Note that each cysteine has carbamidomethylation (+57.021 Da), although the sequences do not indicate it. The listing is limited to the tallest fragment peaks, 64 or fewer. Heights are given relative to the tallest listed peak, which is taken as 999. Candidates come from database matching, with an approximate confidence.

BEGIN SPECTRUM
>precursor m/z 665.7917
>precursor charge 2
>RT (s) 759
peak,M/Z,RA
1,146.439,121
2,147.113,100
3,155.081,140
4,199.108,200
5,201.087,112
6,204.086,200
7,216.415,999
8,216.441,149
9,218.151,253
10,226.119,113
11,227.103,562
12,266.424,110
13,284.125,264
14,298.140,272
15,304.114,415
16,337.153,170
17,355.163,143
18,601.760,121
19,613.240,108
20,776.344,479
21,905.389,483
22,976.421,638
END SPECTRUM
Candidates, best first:
  AGPEAEGEQDEAK [99%]
Chemical formula: C53H83N15O25; Intensity explained: 66%; Cleavages seen: 7 of 12; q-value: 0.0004; From protein: Spliceosome associated factor 3, U4/U6 recycling protein (SART3, A0ABI0NTJ2); Protein positions: 18-30; Organism: Bos taurus; Measured neutral mass: 1329.569 Da; Order not fixed by the main ion series: A1-G2, G7-E11
Identified fragments: 147.113 is y1, 155.081 is GP internal, 199.108 is PE-CO internal, 201.087 is EA internal, 218.151 is y2, 226.119 is b3, 227.103 is PE internal, 284.125 is GPE internal, 298.140 is PEA internal, 337.153 is b4-H2O, 355.163 is b4, 601.760 is y11^2+, 776.344 is y7, 905.389 is y8, 976.421 is y9

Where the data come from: Source organism: Bos taurus. The sample: material: anterior pituitary; treatment: high plane of nutrition; time: 21 weeks of age. Enzymatic digestion was performed using trypsin. Instrument and fragmentation method: Q Exactive HF, HCD.